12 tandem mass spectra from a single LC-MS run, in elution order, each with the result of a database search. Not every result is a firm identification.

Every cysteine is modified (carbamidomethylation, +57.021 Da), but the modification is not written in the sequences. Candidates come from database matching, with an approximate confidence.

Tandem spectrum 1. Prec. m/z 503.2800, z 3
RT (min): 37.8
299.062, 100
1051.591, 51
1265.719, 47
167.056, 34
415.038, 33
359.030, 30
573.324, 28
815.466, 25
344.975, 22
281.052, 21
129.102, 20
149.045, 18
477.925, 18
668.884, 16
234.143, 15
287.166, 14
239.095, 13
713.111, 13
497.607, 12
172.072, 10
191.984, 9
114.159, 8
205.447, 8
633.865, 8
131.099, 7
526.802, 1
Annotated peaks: y2 at 234.143; y5 at 573.324; y5++ at 287.166; y8 at 815.466; y10 at 1051.591; y12 at 1265.719; y13++ at 668.884; b2 at 172.072; y1-H2O at 129.102; precursor-NH3+++ at 497.607
Sequences that fit:
1) NGATLHVGGKPLESK, 0.90

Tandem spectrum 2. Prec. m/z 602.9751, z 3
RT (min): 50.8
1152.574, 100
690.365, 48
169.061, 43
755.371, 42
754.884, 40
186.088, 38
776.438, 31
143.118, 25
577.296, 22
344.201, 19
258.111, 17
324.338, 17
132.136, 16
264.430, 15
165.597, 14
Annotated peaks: y7 at 776.438; y11 at 1152.574; y14++ at 690.365; y15++ at 754.884; b2 at 186.088; y6-H2O++ at 344.201; b2-NH3 at 169.061; EGA internal at 258.111
Sequences that fit:
1) GQIEGAVSSSDASTEKLK, 0.90

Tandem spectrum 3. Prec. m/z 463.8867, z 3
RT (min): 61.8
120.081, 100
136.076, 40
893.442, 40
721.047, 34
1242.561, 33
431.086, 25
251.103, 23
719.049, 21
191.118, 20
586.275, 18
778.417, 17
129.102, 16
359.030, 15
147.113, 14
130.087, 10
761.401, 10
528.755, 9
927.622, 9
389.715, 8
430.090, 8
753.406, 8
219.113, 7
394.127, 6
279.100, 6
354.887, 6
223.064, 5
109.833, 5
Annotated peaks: y1 at 147.113; y6 at 778.417; y6++ at 389.715; y7 at 893.442; y8++ at 528.755; y9++ at 586.275; y10 at 1242.561; b2 at 219.113; y1-H2O at 129.102; y1-NH3 at 130.087; y6-NH3 at 761.401; a2 at 191.118; DYD internal at 394.127; F immonium at 120.081; Y immonium at 136.076
Sequences that fit:
1) FADYDEARFQK, 0.99

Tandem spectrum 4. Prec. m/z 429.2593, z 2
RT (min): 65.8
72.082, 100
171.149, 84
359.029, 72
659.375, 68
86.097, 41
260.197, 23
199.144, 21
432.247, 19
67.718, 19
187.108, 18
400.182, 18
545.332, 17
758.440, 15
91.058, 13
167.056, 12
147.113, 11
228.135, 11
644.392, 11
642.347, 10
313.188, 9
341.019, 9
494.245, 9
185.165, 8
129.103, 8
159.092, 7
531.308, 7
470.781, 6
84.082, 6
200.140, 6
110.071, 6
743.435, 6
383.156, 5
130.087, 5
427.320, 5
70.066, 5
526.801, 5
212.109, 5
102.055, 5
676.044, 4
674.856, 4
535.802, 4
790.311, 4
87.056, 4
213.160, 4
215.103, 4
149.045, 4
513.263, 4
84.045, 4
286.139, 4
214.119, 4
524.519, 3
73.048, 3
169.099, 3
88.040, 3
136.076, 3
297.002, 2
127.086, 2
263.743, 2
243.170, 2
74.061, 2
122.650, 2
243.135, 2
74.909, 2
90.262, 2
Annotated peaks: y1 at 147.113; y2 at 260.197; y4 at 432.247; y5 at 545.332; y6 at 659.375; y7 at 758.440; b2 at 199.144; b3 at 313.188; y1-H2O at 129.103; y1-NH3 at 130.087; y2-NH3 at 243.170; y6-NH3 at 642.347; a2 at 171.149; NI-CO internal at 200.140; VN internal at 214.119; NI internal at 228.135; IGD internal at 286.139; NIGD internal at 400.182; V immonium at 72.082; K-NH3 immonium at 84.082; L/I immonium at 86.097; N immonium at 87.056; D immonium at 88.040
Sequences that fit:
1) VVNIGDIK, 0.99

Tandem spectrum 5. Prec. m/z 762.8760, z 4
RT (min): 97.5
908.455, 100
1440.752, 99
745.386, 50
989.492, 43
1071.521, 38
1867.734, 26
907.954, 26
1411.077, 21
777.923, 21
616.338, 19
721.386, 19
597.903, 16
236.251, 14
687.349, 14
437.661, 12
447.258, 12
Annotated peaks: y5 at 616.338; y6 at 745.386; y7 at 908.455; y8 at 1071.521; b12 at 1440.752; b15++ at 907.954; b16++ at 989.492
Sequences that fit:
1) KEIPNEVRVDPYLCTYYYEINNQK, 0.90

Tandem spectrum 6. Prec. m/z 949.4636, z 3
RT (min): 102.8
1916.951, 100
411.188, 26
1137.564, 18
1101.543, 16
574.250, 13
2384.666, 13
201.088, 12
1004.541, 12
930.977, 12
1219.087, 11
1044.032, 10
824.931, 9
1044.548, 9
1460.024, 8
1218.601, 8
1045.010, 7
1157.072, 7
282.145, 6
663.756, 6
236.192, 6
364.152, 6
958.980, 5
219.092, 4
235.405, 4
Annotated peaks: y10 at 1004.541; y18 at 1916.951; y18++ at 958.980; y20++ at 1044.032; y21++ at 1101.543; y23++ at 1218.601; b3 at 282.145; b4 at 411.188; b5 at 574.250; AE internal at 201.088; AEY internal at 364.152
Sequences that fit:
1) (pyro)-QVAEYADGIGPDYHMLVAEGSTKGNIK, 0.90

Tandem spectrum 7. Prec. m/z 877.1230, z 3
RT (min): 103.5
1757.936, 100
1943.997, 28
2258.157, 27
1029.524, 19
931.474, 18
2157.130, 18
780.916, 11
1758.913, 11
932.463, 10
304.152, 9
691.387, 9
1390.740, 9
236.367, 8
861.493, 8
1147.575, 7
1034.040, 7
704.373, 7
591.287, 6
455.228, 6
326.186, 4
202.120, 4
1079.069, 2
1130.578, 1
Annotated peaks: y6 at 691.387; y8 at 861.493; y11 at 1147.575; y18 at 1757.936; y19 at 1943.997; y20++ at 1029.524; y21 at 2157.130; y21++ at 1079.069; y22 at 2258.157; y11-NH3 at 1130.578; b6-H2O at 455.228
Sequences that fit:
1) VGAGSTVNWPTGLGGKGNDGIAAFVQR, 0.90

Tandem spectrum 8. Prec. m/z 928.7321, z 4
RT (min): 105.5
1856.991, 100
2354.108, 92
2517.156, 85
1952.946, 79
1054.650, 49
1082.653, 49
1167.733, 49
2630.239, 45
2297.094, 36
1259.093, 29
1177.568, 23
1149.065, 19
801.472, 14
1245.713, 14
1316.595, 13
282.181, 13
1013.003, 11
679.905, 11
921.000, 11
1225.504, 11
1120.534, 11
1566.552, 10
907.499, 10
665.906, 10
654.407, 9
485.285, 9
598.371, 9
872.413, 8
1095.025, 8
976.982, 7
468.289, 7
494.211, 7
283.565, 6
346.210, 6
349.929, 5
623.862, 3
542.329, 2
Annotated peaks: y3 at 346.210; y11 at 1316.595; y17 at 1952.946; y17++ at 976.982; y20++ at 1120.534; y21 at 2297.094; y21++ at 1149.065; y22 at 2354.108; y22++ at 1177.568; y23 at 2517.156; y23++ at 1259.093; y24 at 2630.239; b6 at 654.407; b7 at 801.472; b9++ at 485.285; b10 at 1082.653; b11++ at 598.371; b12++ at 679.905; b18 at 1856.991; a10 at 1054.650; PAI internal at 282.181
Sequences that fit:
1) LRAANKFPAIIYGGSEAPIAIELDHDQVMNMQAK, 0.90

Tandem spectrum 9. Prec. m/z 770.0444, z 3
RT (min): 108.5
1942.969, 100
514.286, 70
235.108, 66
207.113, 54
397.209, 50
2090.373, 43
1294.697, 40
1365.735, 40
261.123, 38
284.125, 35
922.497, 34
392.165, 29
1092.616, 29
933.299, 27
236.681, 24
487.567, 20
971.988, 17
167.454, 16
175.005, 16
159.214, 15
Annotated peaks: y8 at 922.497; y12 at 1294.697; y13 at 1365.735; y17 at 1942.969; y17++ at 971.988; b2 at 235.108; a2 at 207.113; PY internal at 261.123; MPY internal at 392.165
Sequences that fit:
1) YAMPYMWATTGIGYNVDKVK, 0.90

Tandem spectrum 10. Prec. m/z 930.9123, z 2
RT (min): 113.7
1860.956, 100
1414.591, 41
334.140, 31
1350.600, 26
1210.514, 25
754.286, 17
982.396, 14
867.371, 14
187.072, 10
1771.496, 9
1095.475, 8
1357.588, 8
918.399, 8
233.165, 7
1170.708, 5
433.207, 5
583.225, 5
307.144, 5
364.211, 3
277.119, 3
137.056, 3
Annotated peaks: y2 at 307.144; y4 at 583.225; y6 at 754.286; y7 at 867.371; y8 at 982.396; y9 at 1095.475; y10 at 1210.514; y11 at 1357.588; y12 at 1414.591; b2 at 187.072; b3 at 334.140; y8-CH4SO at 918.399; y12-CH4SO at 1350.600; EF internal at 277.119; IGFD internal at 433.207
Sequences that fit:
1) GEFIGFDIDLGNEM(ox)CK, 0.99

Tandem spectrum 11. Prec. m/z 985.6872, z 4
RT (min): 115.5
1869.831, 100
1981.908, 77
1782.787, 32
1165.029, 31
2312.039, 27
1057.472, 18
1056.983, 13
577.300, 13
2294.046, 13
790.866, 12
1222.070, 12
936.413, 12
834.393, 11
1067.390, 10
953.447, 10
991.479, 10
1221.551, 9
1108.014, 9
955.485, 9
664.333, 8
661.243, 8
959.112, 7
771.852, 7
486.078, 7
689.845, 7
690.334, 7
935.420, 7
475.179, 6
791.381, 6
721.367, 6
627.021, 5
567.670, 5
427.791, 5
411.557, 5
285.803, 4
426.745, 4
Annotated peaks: y5 at 577.300; y6 at 664.333; y8 at 955.485; y12++ at 689.845; y18 at 1981.908; y18++ at 991.479; y19++ at 1056.983; b4 at 475.179; b6 at 661.243; b9 at 1067.390
Sequences that fit:
1) AGWCADYNEPTSFLNTMLSDSSNNTAHYKSPAFDK, 0.90

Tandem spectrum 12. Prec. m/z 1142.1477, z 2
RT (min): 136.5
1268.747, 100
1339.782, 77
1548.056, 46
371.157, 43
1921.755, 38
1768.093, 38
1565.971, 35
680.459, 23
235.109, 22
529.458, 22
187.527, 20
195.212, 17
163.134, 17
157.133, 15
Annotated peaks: y11 at 1268.747; y12 at 1339.782; y14 at 1565.971; b2 at 235.109; PASD internal at 371.157
Sequences that fit:
1) YALPASDIIAPNLIELEILSK, 0.60
2) another sequence or form, 0.40

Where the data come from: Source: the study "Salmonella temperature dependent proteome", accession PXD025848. Source species: Salmonella enterica subsp. enterica serovar Typhimurium str. 14028S. The study examines how Salmonella Typhimurium adapts its proteome to growth outside the host, combining nutrient-rich (LB) or minimal (PCN) medium with growth temperatures from 8 °C to 37 °C. Whole-cell lysates of wild-type cultures at late-log phase were analysed by label-free quantification, with three biological replicates per condition. Each lower temperature was compared with 37 °C in the same medium. Late-log cells lysed in 9.3 M urea; DTT reduction, iodoacetamide alkylation, LysC/trypsin digestion; nano-LC on PepMap C18 (50 cm, 180 min gradient) with Q Exactive Plus, data-dependent MS/MS, label-free quantification. Protease for the digest: trypsin.